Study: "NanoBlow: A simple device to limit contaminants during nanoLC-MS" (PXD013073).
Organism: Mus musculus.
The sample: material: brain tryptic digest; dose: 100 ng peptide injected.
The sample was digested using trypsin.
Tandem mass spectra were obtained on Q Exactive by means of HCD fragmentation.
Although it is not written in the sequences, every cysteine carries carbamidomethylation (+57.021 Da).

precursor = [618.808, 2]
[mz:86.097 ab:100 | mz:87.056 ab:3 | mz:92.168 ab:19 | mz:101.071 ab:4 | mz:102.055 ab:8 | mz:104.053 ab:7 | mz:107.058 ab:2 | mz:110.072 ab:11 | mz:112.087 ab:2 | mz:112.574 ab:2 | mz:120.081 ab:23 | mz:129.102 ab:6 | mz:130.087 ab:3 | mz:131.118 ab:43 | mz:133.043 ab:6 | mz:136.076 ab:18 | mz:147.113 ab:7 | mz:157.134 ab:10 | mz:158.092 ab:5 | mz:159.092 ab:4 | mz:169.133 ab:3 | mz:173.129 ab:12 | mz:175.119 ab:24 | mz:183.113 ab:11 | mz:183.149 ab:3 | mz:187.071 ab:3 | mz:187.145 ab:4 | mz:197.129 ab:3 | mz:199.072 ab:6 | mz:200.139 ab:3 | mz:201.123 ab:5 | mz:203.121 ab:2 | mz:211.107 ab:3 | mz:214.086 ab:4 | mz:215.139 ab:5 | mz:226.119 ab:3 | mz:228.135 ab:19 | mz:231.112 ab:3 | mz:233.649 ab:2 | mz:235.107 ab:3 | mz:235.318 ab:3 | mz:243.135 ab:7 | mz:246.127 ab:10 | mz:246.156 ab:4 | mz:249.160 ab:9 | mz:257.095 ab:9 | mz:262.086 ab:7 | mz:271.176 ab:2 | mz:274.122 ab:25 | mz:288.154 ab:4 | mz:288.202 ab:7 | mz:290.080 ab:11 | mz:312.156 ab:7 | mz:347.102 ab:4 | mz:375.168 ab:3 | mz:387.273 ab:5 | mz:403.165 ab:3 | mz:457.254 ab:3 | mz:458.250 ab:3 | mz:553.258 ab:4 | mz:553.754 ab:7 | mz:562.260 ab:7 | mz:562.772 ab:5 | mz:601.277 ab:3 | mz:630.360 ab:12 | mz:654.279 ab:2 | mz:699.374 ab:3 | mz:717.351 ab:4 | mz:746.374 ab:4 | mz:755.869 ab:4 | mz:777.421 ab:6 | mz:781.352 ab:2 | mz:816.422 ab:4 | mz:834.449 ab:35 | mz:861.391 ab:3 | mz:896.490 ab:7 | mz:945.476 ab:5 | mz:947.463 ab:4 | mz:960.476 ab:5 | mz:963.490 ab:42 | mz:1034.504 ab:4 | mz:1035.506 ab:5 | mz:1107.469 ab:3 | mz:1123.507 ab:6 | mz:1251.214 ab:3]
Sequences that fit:
- LCEGFNEVLR (99%)
Calculated mass: 1235.5969 Da
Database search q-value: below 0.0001
Residues the ladder does not order: N6-E7
What each peak is: 175.119: y(1); 288.202: y(2); 387.273: y(3); 630.360: y(5); 777.421: y(6); 834.449: y(7); 963.490: y(8); 1123.507: y(9); 562.260: y(9)++; 274.122: b(2); 403.165: b(3); 158.092: y(1)-NH3; 271.176: y(2)-NH3; 816.422: y(7)-H2O; 945.476: y(8)-H2O; 553.258: y(9)-H2O++; 553.754: y(9)-NH3++; 246.127: a(2); 375.168: a(3); 187.071: int. EG; 262.086: int. CE-CO; 290.080: int. CE; 347.102: int. CEG; 86.097: L/I immonium; 87.056: N immonium; 102.055: E immonium; 112.087: R-NH3 immonium; 120.081: F immonium; 133.043: C(cam) immonium